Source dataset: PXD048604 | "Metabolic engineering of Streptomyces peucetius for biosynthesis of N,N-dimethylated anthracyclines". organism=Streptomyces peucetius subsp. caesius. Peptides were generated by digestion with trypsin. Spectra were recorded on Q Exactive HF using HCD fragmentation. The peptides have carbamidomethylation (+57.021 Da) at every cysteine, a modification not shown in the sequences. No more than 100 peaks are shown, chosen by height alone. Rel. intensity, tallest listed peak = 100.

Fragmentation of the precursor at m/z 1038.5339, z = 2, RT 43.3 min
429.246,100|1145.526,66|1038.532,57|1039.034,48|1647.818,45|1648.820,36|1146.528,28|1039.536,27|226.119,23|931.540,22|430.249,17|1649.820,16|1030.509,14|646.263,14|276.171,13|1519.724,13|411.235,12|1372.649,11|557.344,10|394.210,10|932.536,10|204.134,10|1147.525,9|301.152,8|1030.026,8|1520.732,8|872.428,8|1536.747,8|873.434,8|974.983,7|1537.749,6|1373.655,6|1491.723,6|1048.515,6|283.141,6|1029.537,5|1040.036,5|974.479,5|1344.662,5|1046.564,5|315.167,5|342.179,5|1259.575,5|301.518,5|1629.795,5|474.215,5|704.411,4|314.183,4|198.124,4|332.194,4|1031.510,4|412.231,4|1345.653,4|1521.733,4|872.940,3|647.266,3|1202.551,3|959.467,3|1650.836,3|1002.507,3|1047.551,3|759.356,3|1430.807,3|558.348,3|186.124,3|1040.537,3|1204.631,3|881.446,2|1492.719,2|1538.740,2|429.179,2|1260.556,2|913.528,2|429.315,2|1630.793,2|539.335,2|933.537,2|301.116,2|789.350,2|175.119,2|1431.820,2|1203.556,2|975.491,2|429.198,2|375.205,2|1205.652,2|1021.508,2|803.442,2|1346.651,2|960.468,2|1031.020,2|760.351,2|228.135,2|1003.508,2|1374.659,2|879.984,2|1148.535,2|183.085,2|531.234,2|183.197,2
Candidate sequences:
1. GMERGDLLSAN(+0.98)GGIFKPQGK: 99%
PTMs: deamidation on N11; Monoisotopic mass: 2075.0470 Da; Precursor mass error: +3.0 ppm; Bond coverage: 16 of 19; Source protein: Malate dehydrogenase (mdh, A0ABY6IAB7); Protein's organism: Streptomyces peucetius; Order not shown by the fragments: G1-E3, G19-K20
Assigned peaks: 186.124 y2-H2O+, 198.124 int(PQ-CO), 204.134 y2+, 226.119 int(PQ), 228.135 int(GGI), 276.171 int(FK), 283.141 int(PQG), 301.116 int(AN(+0.98)GG), 314.183 y3-H2O+, 315.167 y3-NH3+, 332.194 y3+, 375.205 int(GGIF), 411.235 y4-H2O+, 429.246 y4+, 430.249 y4+ M+1, 474.215 b4+, 531.234 b5+, 557.344 y5+, 558.348 y5+ M+1, 646.263 b6+, 647.266 b6+ M+1, 704.411 y6+, 759.356 b7+, 872.428 b8+, 872.940 b17++, 873.434 b8+ M+1, 879.984 y17++, 931.540 y9+, 932.536 y9+ M+1, 933.537 y9+ M+2, 959.467 b9+, 960.468 b9+ M+1, 1002.507 a10+, 1003.508 a10+ M+1, 1029.537 precursor-H2O++, 1030.026 precursor-NH3++, 1030.509 b10+, 1031.510 b10+ M+1, 1038.532 precursor++, 1039.034 precursor++ M+1, 1039.536 precursor++ M+2, 1040.036 precursor++ M+3, 1046.564 y10+, 1145.526 b11+, 1146.528 b11+ M+1, 1147.525 b11+ M+2, 1148.535 b11+ M+3, 1202.551 b12+, 1203.556 b12+ M+1, 1204.631 y12+, 1259.575 b13+, 1344.662 a14+, 1372.649 b14+, 1373.655 b14+ M+1, 1374.659 b14+ M+2, 1430.807 y14+, 1431.820 y14+ M+1, 1491.723 a15+, 1492.719 a15+ M+1, 1519.724 b15+, 1520.732 b15+ M+1, 1521.733 b15+ M+2, 1629.795 b16-H2O+, 1630.793 b16-H2O+ M+1, 1647.818 b16+, 1648.820 b16+ M+1, 1649.820 b16+ M+2, 1650.836 b16+ M+3